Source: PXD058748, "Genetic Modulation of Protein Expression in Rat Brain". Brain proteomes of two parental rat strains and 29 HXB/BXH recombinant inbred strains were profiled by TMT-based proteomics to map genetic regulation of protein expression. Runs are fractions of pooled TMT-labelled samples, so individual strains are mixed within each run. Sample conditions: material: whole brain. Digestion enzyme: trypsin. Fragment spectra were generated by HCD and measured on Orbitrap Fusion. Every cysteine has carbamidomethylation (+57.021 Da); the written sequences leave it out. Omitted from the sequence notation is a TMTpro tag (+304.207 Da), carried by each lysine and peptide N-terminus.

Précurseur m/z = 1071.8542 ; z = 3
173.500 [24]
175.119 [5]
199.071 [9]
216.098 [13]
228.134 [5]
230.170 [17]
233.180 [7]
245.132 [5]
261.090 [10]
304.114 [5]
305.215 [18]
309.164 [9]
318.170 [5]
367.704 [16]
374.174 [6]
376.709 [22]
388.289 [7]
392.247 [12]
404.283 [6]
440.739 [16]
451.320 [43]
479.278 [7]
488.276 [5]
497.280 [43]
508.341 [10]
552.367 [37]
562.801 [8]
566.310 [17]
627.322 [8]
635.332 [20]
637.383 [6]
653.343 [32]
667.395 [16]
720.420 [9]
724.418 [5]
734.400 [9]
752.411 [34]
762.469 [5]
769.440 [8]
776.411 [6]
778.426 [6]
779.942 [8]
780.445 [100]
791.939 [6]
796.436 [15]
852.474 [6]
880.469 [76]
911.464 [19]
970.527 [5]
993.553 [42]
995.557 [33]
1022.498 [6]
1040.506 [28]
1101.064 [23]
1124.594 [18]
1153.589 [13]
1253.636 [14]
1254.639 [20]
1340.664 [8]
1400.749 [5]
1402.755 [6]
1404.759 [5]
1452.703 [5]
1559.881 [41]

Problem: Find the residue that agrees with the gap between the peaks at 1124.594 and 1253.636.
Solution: The residue matching the gap of 129.042 is glutamate (E), residue mass 129.043.

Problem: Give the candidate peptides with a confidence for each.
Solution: SSSSVQLMESSESTNTTIEDEDTK [0.99]

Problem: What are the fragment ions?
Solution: 216.10 = internal TN, 228.13 = internal VQ, 245.13 = internal LM, 261.09 = internal ME, 304.11 = internal ESS, 305.22 = cleaved tag, 374.17 = internal LME, 392.25 = b1, 451.32 = y1, 479.28 = b2, 552.37 = y2, 566.31 = b3, 635.33 = b4-H2O, 653.34 = b4, 667.40 = y3, 724.42 = a5, 734.40 = b5-H2O, 752.41 = b5, 778.43 = y4-H2O, 796.44 = y4, 852.47 = a6, 880.47 = b6, 911.46 = y5, 993.55 = b7, 1022.50 = y6-H2O, 1040.51 = y6, 1124.59 = b8, 1153.59 = y7, 1253.64 = b9, 1254.64 = y8, 1340.66 = b10, 1452.70 = y10-NH3

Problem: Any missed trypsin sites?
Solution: Zero.